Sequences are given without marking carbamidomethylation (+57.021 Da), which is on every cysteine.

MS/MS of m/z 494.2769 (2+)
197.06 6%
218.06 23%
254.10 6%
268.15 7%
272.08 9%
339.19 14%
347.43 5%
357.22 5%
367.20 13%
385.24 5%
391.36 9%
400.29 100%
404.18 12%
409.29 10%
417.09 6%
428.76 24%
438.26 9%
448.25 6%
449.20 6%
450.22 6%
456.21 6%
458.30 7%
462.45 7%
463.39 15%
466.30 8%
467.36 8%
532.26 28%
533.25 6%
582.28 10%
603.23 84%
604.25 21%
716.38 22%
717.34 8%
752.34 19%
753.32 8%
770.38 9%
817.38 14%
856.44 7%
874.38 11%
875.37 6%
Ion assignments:
y2: 218.06
y4: 404.18
y5: 532.26
y6: 603.23
y7: 716.38
y8: 817.38
y8++: 409.29
y9: 874.38
b3: 272.08
b4: 385.24
b5: 456.21
b8: 770.38
y8-H2O++: 400.29
y9-H2O: 856.44
y9-H2O++: 428.76
b3-H2O: 254.10
b4-H2O: 367.20
b5-H2O: 438.26
b8-H2O: 752.34
a4: 357.22
y5 isotope: 533.25
y6 isotope: 604.25
y7 isotope: 717.34
y9 isotope: 875.37
Potential peptides:
#1 IGTLAQADAK	near certain, 99%
Mods: none
Monoisotopic mass: 986.5397 Da
Explained intensity: 78%
Bond coverage: 7 of 9
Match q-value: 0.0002
Measured neutral mass: 986.539 Da

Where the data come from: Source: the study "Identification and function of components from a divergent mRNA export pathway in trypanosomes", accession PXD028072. Species: Trypanosoma cruzi Dm28c. Proteolytic enzyme: trypsin. MS used: LTQ Orbitrap XL ETD. Fragments were measured at unit resolution, so match them within 0.5 m/z.